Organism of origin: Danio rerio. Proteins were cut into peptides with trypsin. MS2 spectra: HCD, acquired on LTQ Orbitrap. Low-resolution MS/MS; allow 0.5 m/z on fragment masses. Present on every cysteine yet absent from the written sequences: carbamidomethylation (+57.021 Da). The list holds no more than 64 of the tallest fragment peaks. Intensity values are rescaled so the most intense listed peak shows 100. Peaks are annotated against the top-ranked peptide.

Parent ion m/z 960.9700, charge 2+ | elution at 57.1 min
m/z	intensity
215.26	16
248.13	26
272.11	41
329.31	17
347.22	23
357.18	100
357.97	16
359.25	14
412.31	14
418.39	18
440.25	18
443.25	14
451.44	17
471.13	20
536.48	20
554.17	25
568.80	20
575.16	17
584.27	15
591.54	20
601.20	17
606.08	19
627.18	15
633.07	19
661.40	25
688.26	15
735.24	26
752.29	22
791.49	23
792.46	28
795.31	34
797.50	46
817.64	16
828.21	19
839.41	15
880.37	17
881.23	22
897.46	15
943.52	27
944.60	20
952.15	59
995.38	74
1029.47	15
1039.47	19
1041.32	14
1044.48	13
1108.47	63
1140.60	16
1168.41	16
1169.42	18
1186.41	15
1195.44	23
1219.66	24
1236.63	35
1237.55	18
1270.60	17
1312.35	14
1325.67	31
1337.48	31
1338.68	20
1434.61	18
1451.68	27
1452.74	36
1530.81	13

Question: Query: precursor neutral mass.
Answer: 1919.925 Da, which is the difference m/z − 1.00728 multiplied by 2.

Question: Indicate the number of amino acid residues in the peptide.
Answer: Length: 17 residues.

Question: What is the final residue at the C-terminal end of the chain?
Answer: K (lysine).

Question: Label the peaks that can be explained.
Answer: 357.18 [b3] | 995.38 [y9] | 1108.47 [y10] | 952.15 [parent-H2O²⁺] | 1236.63 [y11] | 795.31 [b7-H2O] | 1337.48 [y12] | 1451.68 [y13] | 735.24 [y7-NH3] | 248.13 [y2] | 347.22 [y3] | 752.29 [y7] | 1338.68 [y12 M+1] | 1169.42 [b10] | 1434.61 [y13-NH3] | 1237.55 [y11 M+1] | 418.39 [y4] | 880.37 [y8] | 584.27 [b5]

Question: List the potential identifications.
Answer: LDQINTQLDQCSSAVTK 0.99

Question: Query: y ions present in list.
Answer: y2, y3, y4, y7, y8, y9, y10, y11, y12 and y13.